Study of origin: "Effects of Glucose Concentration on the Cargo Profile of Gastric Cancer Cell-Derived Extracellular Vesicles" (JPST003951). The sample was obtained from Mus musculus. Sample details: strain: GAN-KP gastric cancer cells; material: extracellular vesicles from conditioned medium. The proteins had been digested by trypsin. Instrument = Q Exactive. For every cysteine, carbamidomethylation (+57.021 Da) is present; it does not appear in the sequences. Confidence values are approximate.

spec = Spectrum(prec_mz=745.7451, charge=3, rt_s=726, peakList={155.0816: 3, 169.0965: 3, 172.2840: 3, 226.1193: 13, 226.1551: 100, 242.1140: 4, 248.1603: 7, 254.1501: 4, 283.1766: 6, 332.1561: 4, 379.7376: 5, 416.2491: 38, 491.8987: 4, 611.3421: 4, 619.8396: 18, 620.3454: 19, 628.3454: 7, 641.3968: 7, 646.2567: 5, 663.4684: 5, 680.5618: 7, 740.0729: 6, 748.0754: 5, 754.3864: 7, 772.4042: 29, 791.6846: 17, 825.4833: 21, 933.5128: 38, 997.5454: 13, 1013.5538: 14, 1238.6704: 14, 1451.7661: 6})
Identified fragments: [(248.1603, "y2"), (416.2491, "y4"), (641.3968, "y6"), (825.4833, "y8"), (1013.5538, "y10"), (1238.6704, "y12"), (619.8396, "y12(2+)"), (933.5128, "y18(2+)"), (242.1140, "b3"), (772.4042, "b8"), (997.5454, "b10"), (740.0729, "prec-NH3(3+)"), (155.0816, "int GP"), (169.0965, "int AP"), (226.1193, "int PQ"), (226.1551, "int PK"), (283.1766, "int GPK"), (628.3454, "int PKPFSA"), (620.3454, "y12(2+)+i")]
Rank 1: SGPKPFSAPKPQTSPSPKPATK, probability 90%
Mods: none | Elemental formula: C101H163N27O30 | Error: +3.4 ppm | Bond coverage: 9 of 21 | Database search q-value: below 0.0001 | Protein: Adenylyl cyclase-associated protein 1 (Cap1, P40124) | Observed mass: 2234.213 Da